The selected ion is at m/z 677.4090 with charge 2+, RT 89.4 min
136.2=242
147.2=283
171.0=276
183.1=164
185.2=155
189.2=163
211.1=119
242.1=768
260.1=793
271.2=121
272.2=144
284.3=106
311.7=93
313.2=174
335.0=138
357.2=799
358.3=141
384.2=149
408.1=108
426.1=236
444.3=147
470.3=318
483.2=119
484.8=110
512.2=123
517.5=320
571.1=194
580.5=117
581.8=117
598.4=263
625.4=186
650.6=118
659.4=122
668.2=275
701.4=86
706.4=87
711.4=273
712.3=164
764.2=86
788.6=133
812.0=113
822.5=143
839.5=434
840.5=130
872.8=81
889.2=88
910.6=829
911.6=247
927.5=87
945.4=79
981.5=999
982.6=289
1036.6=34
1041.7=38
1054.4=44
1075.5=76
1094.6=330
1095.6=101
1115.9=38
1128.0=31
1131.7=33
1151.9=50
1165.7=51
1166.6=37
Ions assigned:
* 147.2 = y1 +K
* 357.2 = y3 +PI
* 470.3 = y4 +I
* 598.4 = y5 +Q
* 711.4 = y6 +L
* 839.5 = y7 +Q
* 910.6 = y8 +A
* 981.5 = y9 +A
* 1094.6 = y10 +L
* 1165.7 = y11 +A
* 189.2 = b2 +TS
* 444.3 = b5 +ALA
* 822.5 = y7-NH3
* 171.0 = b2-H2O
* 426.1 = b5-H2O
* 625.4 = b7-H2O
* 242.1 = b3-H2O or y2-H2O
* 260.1 = b3 or y2
* 358.3 = y3 13C
* 712.3 = y6 13C
* 840.5 = y7 13C
* 911.6 = y8 13C
* 982.6 = y9 13C
* 1095.6 = y10 13C
* 1166.6 = y11 13C
Putative IDs:
1. TSALAAQLQIPIK [very strong, 99%]
Modified residues: none
Molecular formula: C61H108N16O18
Error: +0.5 ppm
Matched intensity: 65%
Cleavages seen: 10 of 12
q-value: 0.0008
Observed mass: 1352.803 Da
Specificity: one end was not made by the enzyme
Order not fixed by the main ion series: T1-S2, P11-I12

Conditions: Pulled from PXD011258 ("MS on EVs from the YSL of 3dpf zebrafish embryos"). Taxonomy: Danio rerio. The sample: material: extracellular vesicles. The proteins underwent trypsin digestion. Spectra were acquired by HCD fragmentation; the instrument was LTQ Orbitrap. Fragment m/z values are accurate only to about 0.5.